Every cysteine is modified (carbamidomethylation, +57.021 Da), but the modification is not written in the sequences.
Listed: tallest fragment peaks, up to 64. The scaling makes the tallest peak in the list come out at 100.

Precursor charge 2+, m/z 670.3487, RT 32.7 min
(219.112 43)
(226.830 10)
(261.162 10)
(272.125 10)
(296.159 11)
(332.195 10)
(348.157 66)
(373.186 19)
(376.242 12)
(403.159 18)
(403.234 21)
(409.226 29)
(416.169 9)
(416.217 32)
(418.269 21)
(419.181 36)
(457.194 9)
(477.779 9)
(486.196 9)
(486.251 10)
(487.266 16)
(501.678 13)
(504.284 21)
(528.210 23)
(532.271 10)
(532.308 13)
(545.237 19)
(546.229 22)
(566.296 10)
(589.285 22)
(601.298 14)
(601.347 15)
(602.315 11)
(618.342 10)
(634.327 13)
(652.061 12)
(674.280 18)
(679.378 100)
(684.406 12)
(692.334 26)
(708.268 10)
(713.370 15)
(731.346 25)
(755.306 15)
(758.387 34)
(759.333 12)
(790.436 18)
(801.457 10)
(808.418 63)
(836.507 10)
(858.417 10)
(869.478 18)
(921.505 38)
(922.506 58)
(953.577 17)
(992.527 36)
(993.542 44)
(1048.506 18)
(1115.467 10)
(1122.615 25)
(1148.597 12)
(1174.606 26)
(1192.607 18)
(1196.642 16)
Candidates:
* FAEALEFNTAVK 99%
Mods: none; Formula: C62H94N14O19; Monoisotopic mass: 1338.6820 Da; Precursor mass error: +0.7 ppm; Share of listed intensity explained: 34%; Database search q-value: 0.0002; Measured neutral mass: 1338.683 Da
Marked peaks: [(219.112, "b2"), (272.125, "internal AEA"), (348.157, "b3"), (418.269, "y4"), (504.284, "a5"), (532.271, "b5"), (532.308, "y5"), (679.378, "y6"), (808.418, "y7"), (921.505, "y8"), (992.527, "y9"), (1174.606, "y11-H2O"), (1192.607, "y11")]

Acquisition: The origin of the sample is Ovis aries. Enzyme: trypsin. The instrument was timsTOF Pro.